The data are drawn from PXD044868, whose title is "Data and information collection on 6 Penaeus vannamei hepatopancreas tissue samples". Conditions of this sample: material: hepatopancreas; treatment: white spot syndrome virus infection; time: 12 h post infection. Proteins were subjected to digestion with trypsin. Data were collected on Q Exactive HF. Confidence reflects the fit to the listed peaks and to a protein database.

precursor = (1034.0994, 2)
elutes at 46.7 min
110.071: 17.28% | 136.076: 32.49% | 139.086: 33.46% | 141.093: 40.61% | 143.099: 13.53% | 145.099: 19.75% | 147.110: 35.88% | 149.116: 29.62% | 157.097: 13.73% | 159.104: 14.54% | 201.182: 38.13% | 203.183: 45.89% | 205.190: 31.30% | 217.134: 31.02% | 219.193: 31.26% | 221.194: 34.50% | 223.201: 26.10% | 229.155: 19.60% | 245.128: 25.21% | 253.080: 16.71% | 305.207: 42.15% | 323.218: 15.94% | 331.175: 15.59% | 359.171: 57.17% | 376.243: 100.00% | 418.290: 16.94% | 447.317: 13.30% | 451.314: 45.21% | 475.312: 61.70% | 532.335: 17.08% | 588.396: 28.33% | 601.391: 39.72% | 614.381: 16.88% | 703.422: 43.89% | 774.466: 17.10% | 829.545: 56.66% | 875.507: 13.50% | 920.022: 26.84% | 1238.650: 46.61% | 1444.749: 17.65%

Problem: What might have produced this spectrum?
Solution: [iTRAQ8plex]-AVIDATTFDPAK[iTRAQ8plex]PI
P(correct): 0.99

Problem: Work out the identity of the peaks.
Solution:
- y2, 229.16
- b1, 376.24
- a2, 447.32
- b2, 475.31
- b3, 588.40
- internal-PAK[iTRAQ8plex], 601.39
- b4, 703.42
- b5, 774.47
- y5, 829.55
- b6, 875.51
- b12^2, 920.02
- b9, 1238.65

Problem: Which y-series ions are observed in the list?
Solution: y2 and y5.